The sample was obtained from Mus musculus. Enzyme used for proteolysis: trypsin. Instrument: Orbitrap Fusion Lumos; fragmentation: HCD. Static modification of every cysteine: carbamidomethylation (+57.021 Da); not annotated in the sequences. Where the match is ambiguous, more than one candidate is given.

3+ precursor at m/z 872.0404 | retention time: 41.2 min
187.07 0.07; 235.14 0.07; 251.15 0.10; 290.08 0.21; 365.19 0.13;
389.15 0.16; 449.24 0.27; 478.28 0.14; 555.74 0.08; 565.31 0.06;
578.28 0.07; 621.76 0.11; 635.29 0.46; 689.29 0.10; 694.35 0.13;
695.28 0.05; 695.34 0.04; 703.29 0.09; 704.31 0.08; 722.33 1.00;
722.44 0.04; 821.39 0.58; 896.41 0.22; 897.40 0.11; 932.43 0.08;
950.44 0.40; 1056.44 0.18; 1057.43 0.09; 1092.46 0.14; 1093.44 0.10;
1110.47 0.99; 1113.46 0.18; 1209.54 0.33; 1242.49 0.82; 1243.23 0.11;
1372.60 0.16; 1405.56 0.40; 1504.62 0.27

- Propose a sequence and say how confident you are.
  IHNLSESDCGEYVCEVSGEGGTSK [99%]

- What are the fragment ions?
  y5 = 449.24, y6 = 578.28, y7 = 635.29, y8 = 722.33, y9 = 821.39, y10 = 950.44, y11 = 1110.47, y11 2+ = 555.74, y12 = 1209.54, y13 = 1372.60, b2 = 251.15, b3 = 365.19, b4 = 478.28, b5 = 565.31, b6 = 694.35, b8 = 896.41, b9 = 1056.44, b10 = 1113.46, b11 = 1242.49, b11 2+ = 621.76, b12 = 1405.56, b12 2+ = 703.29, b13 = 1504.62, y8-H2O = 704.31, y10-H2O = 932.43, y11-H2O = 1092.46, y11-NH3 = 1093.44, int. GE = 187.07, int. CE = 290.08, int. VCE = 389.15

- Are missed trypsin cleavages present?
  No site was missed.

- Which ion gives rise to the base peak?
  Peak m/z 722.33 -> y8: the last 8 residues (SGEGGTSK), charge 1+.

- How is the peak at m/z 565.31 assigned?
  What appears at m/z 565.31 is b5, namely the first 5 residues (IHNLS), charge 1+.